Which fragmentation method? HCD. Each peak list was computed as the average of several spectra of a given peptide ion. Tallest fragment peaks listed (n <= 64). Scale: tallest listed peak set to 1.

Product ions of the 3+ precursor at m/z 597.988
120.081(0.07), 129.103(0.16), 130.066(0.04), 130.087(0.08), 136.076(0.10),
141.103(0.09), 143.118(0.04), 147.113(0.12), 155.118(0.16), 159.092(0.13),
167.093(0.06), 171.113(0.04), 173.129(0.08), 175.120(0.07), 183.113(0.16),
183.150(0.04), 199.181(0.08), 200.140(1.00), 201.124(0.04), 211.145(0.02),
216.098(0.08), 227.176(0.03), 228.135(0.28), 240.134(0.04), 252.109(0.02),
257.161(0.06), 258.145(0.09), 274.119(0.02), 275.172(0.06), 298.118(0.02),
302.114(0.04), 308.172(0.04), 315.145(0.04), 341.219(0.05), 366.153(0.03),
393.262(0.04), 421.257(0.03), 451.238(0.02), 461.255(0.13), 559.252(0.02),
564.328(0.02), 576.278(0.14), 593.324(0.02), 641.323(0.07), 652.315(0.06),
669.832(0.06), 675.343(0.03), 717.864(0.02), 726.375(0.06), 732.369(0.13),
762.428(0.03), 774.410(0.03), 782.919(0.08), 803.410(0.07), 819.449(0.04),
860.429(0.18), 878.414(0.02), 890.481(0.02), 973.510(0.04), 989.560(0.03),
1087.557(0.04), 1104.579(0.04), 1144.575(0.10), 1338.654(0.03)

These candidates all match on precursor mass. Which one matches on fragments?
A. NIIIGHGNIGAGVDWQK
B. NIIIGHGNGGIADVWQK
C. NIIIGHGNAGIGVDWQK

Best fit: A

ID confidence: 99%
Identified fragments: 147.113: y1, 275.172: y2, 461.255: y3, 576.278: y4, 675.343: y5, 732.369: y6, 803.410: y7, 860.429: y8, 973.510: y9, 1087.557: y10, 1144.575: y11, 641.323: y12++, 1338.654: y13, 669.832: y13++, 726.375: y14++, 782.919: y15++, 228.135: b2, 341.219: b3, 819.449: b8, 989.560: b10, 129.103: y1-H2O, 130.087: y1-NH3, 257.161: y2-H2O, 258.145: y2-NH3, 559.252: y4-NH3, 717.864: y14-NH3++, 774.410: y15-NH3++, 200.140: a2, 143.118: internal IG-CO, 171.113: internal IG, 199.181: internal II-CO, 227.176: internal II, 252.109: internal GHG, 274.119: internal DW-CO, 302.114: internal DW, 308.172: internal IGH, 315.145: internal WQ, 366.153: internal GHGN, 421.257: internal IIGH, 159.092: immonium W